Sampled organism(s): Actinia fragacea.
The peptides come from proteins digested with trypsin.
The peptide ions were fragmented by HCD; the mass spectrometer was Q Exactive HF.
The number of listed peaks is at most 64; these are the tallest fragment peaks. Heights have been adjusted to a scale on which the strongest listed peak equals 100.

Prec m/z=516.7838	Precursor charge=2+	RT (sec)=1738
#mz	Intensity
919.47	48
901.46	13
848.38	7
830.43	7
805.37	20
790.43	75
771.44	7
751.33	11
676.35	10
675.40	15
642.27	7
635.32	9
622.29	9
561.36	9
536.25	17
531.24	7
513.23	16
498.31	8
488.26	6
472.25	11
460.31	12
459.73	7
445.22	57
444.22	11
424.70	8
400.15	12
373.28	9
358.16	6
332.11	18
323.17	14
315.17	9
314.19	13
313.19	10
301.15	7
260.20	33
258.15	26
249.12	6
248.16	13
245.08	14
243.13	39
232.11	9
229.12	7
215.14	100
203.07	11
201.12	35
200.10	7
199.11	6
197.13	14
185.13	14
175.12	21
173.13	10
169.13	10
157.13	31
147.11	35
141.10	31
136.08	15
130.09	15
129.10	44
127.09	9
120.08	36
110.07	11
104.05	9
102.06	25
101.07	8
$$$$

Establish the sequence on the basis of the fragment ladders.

The neutral mass calculated from the precursor m/z 516.7838 and charge 2+ is 1031.553 Da.

The y-ion series, read from the C-terminus, with a start of 19.018 (water plus a proton):
y1 147.11: +128.09 = K
y2 260.20: +113.09 = L/I
y3 373.28: +113.08 = L/I
y4 460.31: +87.03 = S
y5 561.36: +101.05 = T
y6 675.40: +114.04 = N
y7 790.43: +115.03 = D
y8 919.47: +129.04 = E
The whole peptide (MH+) lies 113.09 above the last y ion, matching L/I

b series from the N-terminal end, starting value H+ (1.007):
b2 243.13: +242.12 = maybe E + L/I, or K + N; order not shown
b3 358.16: +115.03 = D

The matched peptide is LEDNTSLLK, calculated mass 1031.550 Da. These steps cannot tell L from I.

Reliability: 0.99
Explained peaks: 215.14 [a2+] | 790.43 [y7+] | 919.47 [y8+] | 129.10 [y1-H2O+] | 243.13 [b2+] | 147.11 [y1+] | 260.20 [y2+] | 102.06 [immonium E] | 130.09 [y1-NH3+] | 675.40 [y6+] | 901.46 [y8-H2O+] | 460.31 [y4+] | 373.28 [y3+] | 561.36 [y5+] | 642.27 [b6-H2O+] | 358.16 [b3+]